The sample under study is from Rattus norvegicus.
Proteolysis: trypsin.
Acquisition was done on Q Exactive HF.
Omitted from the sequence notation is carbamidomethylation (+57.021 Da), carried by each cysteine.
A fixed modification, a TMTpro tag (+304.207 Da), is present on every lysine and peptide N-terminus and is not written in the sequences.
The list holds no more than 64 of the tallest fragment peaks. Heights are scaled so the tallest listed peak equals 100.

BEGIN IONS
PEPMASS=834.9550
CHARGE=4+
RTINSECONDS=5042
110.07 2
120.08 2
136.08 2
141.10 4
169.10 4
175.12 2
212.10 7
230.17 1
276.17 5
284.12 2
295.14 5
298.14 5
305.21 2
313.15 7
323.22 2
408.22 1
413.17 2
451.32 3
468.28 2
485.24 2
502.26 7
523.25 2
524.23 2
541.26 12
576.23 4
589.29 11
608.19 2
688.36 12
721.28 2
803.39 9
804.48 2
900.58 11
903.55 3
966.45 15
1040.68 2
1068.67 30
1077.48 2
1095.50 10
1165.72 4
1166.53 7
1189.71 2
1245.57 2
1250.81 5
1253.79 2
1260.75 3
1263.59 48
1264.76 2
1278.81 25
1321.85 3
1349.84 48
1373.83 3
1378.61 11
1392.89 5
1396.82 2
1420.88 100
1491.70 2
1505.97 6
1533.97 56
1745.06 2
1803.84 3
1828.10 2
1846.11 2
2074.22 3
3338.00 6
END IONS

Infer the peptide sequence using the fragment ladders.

The 4+ precursor ion, m/z 834.9550, has neutral mass 3335.791 Da.

y ladder, starting at 19.018 for water plus a proton, read from the C-terminus:
y1 175.12: +156.10 = R
y2 276.17: +101.05 = T
y4 502.26: +226.09 = a gap that may be E + P (this step gives no order)
y5 589.29: +87.03 = S
y6 688.36: +99.07 = V
y7 803.39: +115.03 = D
y8 966.45: +163.06 = Y
y9 1095.50: +129.05 = E
y10 1166.53: +71.03 = A
y11 1263.59: +97.06 = P
y12 1378.61: +115.02 = D
y13 1491.70: +113.09 = L/I
y? 1803.84: +312.14 = a gap that this step does not resolve
Gap from the last y ion to MH+: 1532.96 = a gap that this step does not resolve

b series, reading in from the N-terminus, initial value a proton (1.007):
b1 468.28: +467.27 = Y with the terminal +304.21
b2 900.58: +432.30 = K(+304.21)
b4 1068.67: +168.09 = a gap that may be A + P (this step gives no order)
b5 1165.72: +97.05 = P
b6 1278.81: +113.09 = L/I
b7 1349.84: +71.03 = A
b8 1420.88: +71.04 = A
b9 1533.97: +113.09 = L/I
b11 1745.06: +211.09 = a gap that may be N + P (this step gives no order)
b12 1846.11: +101.05 = T
b14 2074.22: +228.11 = a gap that may be D + L/I, or E + V, or M + P (this step gives no order)

These steps get as far as YK<gap 168.09>PLAAL<gap 211.09>TLDPAEYDVS<gap 226.09>TR, leaving the gaps open. L is written for L/I.

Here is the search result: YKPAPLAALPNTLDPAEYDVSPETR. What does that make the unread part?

PA weighs 168.090, for the gap of 168.09.
PN weighs 211.096, for the gap of 211.09.
PE weighs 226.095, for the gap of 226.09.
Calculated mass 3335.790 Da; observed 3335.791 Da.

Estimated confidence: 99%
Fragment assignments:
ion	m/z
immonium Y	136.08
PA-CO internal	141.10
PA internal	169.10
y1	175.12
PN internal	212.10
y2	276.17
DPA internal	284.12
PNT-H2O internal	295.14
PAE internal	298.14
cleaved tag	305.21
PNT internal	313.15
DPAE internal	413.17
b1	468.28
y4-NH3	485.24
y4	502.26
PNTLD internal	541.26
PAEYD internal	576.23
y5	589.29
y6	688.36
y7	803.39
b2	900.58
y8	966.45
a4	1040.68
b4	1068.67
y9-H2O	1077.48
y9	1095.50
b5	1165.72
y10	1166.53
y11-H2O	1245.57
a6	1250.81
y11	1263.59
b6	1278.81
a7	1321.85
b7	1349.84
y12	1378.61
a8	1392.89
b8	1420.88
y13	1491.70
a9	1505.97
b9	1533.97
b11	1745.06
y16	1803.84
b12-H2O	1828.10
b12	1846.11
b14	2074.22